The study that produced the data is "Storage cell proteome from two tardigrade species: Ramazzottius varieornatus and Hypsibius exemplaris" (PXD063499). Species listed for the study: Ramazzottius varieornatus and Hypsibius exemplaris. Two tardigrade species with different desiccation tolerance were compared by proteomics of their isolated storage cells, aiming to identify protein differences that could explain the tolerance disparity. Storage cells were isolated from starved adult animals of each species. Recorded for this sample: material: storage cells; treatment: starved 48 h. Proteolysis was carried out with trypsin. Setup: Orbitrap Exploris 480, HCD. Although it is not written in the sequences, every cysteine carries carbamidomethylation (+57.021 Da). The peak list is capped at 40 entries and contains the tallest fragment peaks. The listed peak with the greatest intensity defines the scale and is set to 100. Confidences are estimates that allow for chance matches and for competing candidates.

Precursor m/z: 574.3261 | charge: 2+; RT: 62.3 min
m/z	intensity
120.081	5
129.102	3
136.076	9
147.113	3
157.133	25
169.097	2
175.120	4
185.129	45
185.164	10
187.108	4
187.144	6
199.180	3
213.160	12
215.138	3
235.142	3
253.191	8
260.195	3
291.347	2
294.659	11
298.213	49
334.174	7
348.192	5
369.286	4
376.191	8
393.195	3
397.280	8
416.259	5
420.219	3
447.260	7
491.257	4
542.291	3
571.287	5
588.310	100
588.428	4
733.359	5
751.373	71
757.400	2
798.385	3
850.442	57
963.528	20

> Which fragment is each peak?
immonium Y 136.076, a2 157.133, internal PA 169.097, y1 175.120, b2 185.129, internal IV-CO 185.164, internal IV 213.160, y6++ 294.659, b3 298.213, a4 369.286, y7++ 376.191, b4 397.280, y4 420.219, y5 491.257, y6-NH3 571.287, y6 588.310, y7-H2O 733.359, y7 751.373, y8 850.442, y9 963.528

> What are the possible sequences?
ALIVYPATSGR - 99%

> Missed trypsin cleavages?
No.

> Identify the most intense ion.
The peak at m/z 588.310 belongs to y6, i.e. the last 6 residues (PATSGR), charge 1+.

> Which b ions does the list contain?
b2, b3 and b4.